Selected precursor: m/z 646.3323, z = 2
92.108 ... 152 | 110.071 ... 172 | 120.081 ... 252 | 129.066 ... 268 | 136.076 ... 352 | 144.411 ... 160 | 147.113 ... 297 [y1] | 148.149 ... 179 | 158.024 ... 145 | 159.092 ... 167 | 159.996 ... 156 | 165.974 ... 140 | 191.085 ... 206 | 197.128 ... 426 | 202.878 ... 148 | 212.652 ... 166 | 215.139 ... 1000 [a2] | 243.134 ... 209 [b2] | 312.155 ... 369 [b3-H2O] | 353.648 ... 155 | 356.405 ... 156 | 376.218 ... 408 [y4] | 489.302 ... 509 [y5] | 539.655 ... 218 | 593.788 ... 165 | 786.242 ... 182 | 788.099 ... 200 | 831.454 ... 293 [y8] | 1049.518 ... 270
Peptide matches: {"EISMNDIISAAK": "90%"}
Mods: none | Calculated mass: 1290.6490 Da | Explained intensity: 41% | Backbone bonds with an ion: 5 of 11 | Order not fixed by the main ion series: E1-I2, S3-M4, N5-I7, S9-A11

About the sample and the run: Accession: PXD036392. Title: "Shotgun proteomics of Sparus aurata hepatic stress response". The sample was sourced from Sparus aurata. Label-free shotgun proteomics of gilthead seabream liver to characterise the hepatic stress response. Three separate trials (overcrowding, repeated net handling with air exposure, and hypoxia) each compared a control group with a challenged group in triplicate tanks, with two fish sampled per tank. The enzyme used for digestion was trypsin. Acquisition instrument: Q Exactive.